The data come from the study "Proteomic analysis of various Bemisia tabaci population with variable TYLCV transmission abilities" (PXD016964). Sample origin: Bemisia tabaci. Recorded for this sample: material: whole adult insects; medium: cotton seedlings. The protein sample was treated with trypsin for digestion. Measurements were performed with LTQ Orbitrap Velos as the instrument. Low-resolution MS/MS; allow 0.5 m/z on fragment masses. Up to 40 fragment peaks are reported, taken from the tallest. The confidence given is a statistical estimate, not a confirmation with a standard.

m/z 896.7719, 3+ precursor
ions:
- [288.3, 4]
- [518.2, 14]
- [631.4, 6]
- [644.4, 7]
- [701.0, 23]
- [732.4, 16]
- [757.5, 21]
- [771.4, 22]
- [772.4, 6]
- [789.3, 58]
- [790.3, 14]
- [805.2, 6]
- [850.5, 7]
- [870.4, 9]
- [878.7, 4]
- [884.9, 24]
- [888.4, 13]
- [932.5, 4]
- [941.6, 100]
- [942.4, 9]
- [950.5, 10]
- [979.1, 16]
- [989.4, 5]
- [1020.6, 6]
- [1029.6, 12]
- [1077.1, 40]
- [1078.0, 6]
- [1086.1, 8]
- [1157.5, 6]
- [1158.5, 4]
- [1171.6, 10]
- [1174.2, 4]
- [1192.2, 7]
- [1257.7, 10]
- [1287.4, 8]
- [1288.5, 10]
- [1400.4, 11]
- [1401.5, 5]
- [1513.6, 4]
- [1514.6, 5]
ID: SGIAGEDDWENLLIDATVGTIDDLR
Certainty: very strong
Other possibilities: none close
Mods: none | Molecular formula: C115H182N30O44 | Monoisotopic mass: 2687.2926 Da | Error: +0.5 ppm | Bonds covered: 12 of 24
Fragment ions: y2 +LR = 288.3, y4 +DD = 518.2, y5 +I = 631.4, y6 +T = 732.4, y7 +G = 789.3, y8 +V = 888.4, y9 +T = 989.4, y12 +IDA = 1288.5, y14 +LL = 1514.6, b11 = 1174.2, b12 +L = 1287.4, b12^2 = 644.4, b13 +L = 1400.4, b13^2 = 701.0, b14 +I = 1513.6, b14^2 = 757.5, b16^2 +DA = 850.5, b18^2 +TV = 950.5, b19^2 +G = 979.1, b20^2 +T = 1029.6, b21^2 +I = 1086.1, b24^2 +DDL = 1257.7, y7-18 = 771.4, y21-18^2 = 1171.6, b18-18^2 = 941.6, b20-18^2 = 1020.6, b21-18^2 = 1077.1, b23-18^2 = 1192.2, y8-18 or y16-18^2 = 870.4, y7 13C = 790.3